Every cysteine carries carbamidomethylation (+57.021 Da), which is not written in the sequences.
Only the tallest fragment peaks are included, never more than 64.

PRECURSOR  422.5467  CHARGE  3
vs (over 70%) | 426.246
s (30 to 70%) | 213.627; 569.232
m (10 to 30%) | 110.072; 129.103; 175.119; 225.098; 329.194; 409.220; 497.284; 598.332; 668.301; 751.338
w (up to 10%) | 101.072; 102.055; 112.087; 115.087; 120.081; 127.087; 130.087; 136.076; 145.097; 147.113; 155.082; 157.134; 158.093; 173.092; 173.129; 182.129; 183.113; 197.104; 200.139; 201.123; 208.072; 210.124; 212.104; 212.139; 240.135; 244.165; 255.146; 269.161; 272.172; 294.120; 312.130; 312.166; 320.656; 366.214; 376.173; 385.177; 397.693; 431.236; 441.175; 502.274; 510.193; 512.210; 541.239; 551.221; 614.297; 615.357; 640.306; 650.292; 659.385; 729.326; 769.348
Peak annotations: {"426.246": "y(4)", "213.627": "y(4)++", "569.232": "b(6)", "225.098": "b(2)", "598.332": "y(6)", "329.194": "y(3)", "497.284": "y(5)", "110.072": "Imm-H", "409.220": "y(4)-NH3", "175.119": "y(1)", "751.338": "b(8)-H2O", "668.301": "b(7)", "272.172": "y(2)", "173.092": "int(TA)", "551.221": "b(6)-H2O", "145.097": "int(TA-CO)", "255.146": "y(2)-NH3", "155.082": "int(PG)", "512.210": "b(5)", "441.175": "b(4)", "183.113": "int(VT-H2O)", "376.173": "b(8)-H2O++", "312.166": "y(3)-NH3", "294.120": "b(3)-H2O", "312.130": "b(3)", "173.129": "int(VT-CO)", "385.177": "b(8)++", "102.055": "Imm-E", "127.087": "int(PG-CO)", "640.306": "a(7)", "650.292": "b(7)-H2O", "201.123": "int(VT)", "197.104": "a(2)", "769.348": "b(8)", "158.093": "y(1)-NH3", "541.239": "a(6)", "112.087": "Imm-R-NH3"}
Match: SHSEAGVTAPGPR (firm)
PTMs: none
Elemental formula: C52H84N18O19
Monoisotopic mass: 1264.6160 Da
Share of listed intensity explained: 81%
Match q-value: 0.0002

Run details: Species sampled: Macrostomum lignano. The sample: strain: DV1; material: tail tissue; extract: deglycosylated. Protease used: trypsin. Instrument and fragmentation method: Q Exactive, HCD.